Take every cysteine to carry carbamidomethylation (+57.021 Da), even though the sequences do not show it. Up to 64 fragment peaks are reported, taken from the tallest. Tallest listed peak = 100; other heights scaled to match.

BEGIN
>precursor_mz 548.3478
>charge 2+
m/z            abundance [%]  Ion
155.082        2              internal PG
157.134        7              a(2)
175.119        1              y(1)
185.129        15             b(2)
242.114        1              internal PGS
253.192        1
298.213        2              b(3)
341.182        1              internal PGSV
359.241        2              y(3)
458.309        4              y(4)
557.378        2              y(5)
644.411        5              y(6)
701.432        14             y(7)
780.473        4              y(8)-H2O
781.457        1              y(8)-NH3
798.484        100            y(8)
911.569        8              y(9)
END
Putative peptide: ALLPGSVVALR
Certainty: confident, 99%
Runners-up: -
Mass error: -0.1 ppm
Bonds covered: 8 of 10
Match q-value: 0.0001
From protein: Glycogen debranching enzyme (LOC113495376, A0A7E5VNL0)
Protein's organism: Trichoplusia ni

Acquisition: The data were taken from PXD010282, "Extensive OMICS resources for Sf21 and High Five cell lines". Organisms in this study: Spodoptera frugiperda and Trichoplusia ni. Experimental condition: strain: High Five; material: cells; extract: tryptic peptides, high pH reversed-phase prefractionated; method: MaxQuant Andromeda peak list, HCD FTMS. The protease here was trypsin. Where isotope peaks gave a fragment's charge, it was converted to its singly charged m/z.